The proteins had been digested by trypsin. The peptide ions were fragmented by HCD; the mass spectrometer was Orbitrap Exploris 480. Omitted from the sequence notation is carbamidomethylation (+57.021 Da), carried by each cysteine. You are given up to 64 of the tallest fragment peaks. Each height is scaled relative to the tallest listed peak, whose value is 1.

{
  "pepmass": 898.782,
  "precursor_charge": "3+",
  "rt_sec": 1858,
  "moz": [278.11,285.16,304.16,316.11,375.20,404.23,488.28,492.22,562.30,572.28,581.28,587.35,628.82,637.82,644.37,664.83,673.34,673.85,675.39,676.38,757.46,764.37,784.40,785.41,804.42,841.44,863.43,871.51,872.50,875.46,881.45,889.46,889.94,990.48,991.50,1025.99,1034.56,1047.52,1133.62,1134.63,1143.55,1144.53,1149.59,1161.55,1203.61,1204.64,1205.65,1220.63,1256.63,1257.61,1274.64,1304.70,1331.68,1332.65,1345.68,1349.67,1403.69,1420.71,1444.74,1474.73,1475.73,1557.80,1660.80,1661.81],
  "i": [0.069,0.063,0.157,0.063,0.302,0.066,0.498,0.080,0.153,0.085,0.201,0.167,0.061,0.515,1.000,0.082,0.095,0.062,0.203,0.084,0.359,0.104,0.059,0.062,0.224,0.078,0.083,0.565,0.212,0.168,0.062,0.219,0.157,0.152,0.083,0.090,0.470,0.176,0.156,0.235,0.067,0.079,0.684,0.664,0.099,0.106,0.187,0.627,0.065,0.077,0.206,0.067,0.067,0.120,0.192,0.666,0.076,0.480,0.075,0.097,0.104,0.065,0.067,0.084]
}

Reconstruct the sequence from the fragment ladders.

Charge 3+ and m/z 898.782 put the neutral mass of the precursor at 2693.324 Da.

y ladder (C-terminus first), start = water + proton (19.018):
y2 304.16: +285.14 = a gap that fits E + R, or V + W (order open)
y3 375.20: +71.04 = A
y4 488.28: +113.08 = L/I
y5 587.35: +99.07 = V
y6 644.37: +57.02 = G
y7 757.46: +113.09 = L/I
y8 871.51: +114.05 = N
y9 1034.56: +163.05 = Y
y10 1149.59: +115.03 = D
y11 1220.63: +71.04 = A
y12 1349.67: +129.04 = E
y13 1420.71: +71.04 = A
What remains between the final y ion and the whole peptide (MH+)? 1273.62 = residues not identified by this step

Beginning at a proton (1.007), read the b ions from the N-terminus:
b 404.23: +403.22 = residues not identified by this step
b 562.30: +158.07 = a gap that fits A + S, or G + T (order open)
b 675.39: +113.09 = L/I
b 804.42: +129.03 = E
b 875.46: +71.04 = A
b 990.48: +115.02 = D
b 1161.55: +171.07 = a gap that fits G + N (order open)
b 1274.64: +113.09 = L/I
b 1345.68: +71.04 = A
b 1474.73: +129.05 = E
b 1660.80: +186.07 = a gap that fits W, or A + D, or E + G (order open)

Sequence with mass gaps: [403.22][158.07]LEAD[171.07]LAEADYNLGVLA[285.14]. L stands for leucine or isoleucine, which have the same mass.

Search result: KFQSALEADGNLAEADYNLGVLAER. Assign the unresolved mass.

403.22 = KFQ (calculated 403.222)
158.07 = SA (calculated 158.069)
171.07 = GN (calculated 171.064)
285.14 = ER (calculated 285.144)
Its calculated mass is 2693.330 Da, and the precursor gives 2693.324.

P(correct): 0.99
Marked peaks:
278.11,internal YN
285.16,internal GNL
304.16,y2
316.11,internal EAD
375.20,y3
404.23,b3
488.28,y4
562.30,b5
572.28,b11-H2O^2+
581.28,b11^2+
587.35,y5
628.82,b12-H2O^2+
637.82,b12^2+
644.37,y6
664.83,b13-NH3^2+
673.34,b13^2+
675.39,b6
757.46,y7
764.37,b15-H2O^2+
804.42,b7
871.51,y8
875.46,b8
990.48,b9
1025.99,b19^2+
1034.56,y9
1047.52,b10
1143.55,b11-H2O
1144.53,b11-NH3
1149.59,y10
1161.55,b11
1203.61,y11-NH3
1220.63,y11
1256.63,b12-H2O
1257.61,b12-NH3
1274.64,b12
1331.68,y12-H2O
1332.65,y12-NH3
1345.68,b13
1349.67,y12
1403.69,y13-NH3
1420.71,y13
1474.73,b14
1475.73,b14 iso1
1660.80,b16
1661.81,b16 iso1